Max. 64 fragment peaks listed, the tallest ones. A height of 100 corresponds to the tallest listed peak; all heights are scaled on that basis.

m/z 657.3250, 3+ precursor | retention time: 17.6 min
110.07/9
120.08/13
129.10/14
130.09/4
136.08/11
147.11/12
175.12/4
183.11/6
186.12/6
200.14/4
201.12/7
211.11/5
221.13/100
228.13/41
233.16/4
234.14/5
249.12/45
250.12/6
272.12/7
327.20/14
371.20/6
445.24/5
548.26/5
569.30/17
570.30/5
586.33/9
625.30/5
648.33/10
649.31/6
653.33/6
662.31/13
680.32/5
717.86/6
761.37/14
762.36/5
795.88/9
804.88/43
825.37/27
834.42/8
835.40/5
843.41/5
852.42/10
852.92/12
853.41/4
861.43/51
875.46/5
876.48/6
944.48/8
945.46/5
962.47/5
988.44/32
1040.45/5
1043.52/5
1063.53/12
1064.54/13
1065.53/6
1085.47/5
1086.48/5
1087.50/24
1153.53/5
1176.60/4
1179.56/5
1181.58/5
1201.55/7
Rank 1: TFLSSEELTQHQPTHSK - confident
PTMs: none; Elemental formula: C85H132N24O30; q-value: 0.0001
Peak annotations:
H immonium: 110.07
F immonium: 120.08
y1-H2O: 129.10
y1-NH3: 130.09
y1: 147.11
LS-H2O internal: 183.11
LS internal: 201.12
a2: 221.13
y2: 234.14
b2: 249.12
y5: 569.30
y11 2+: 653.33
y12 2+: 717.86
y13 2+: 761.37
y14-H2O 2+: 795.88
y14 2+: 804.88
y7: 834.42
y15-H2O 2+: 852.42
y15-H2O 2+ 13C: 852.92
y15 2+: 861.43
y8-NH3: 945.46
y9: 1063.53
Likely interfering peptide: INVYYNEASGGK (2+), giving b2 228.13, b3 327.20, y7 662.31, y8 825.37, y9 988.44, y10 1087.50, y11 1201.55

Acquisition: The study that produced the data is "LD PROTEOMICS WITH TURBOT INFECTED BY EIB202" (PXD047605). Source species: Scophthalmus maximus. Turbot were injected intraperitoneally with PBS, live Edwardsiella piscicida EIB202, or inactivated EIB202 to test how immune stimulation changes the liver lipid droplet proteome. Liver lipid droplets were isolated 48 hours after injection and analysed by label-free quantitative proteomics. Recorded for this sample: material: liver lipid droplets; time: 48 hours post-injection; treatment: PBS injection (control). Proteolysis: trypsin. Mass spectrometer: Q Exactive HF. Fragmentation method: HCD.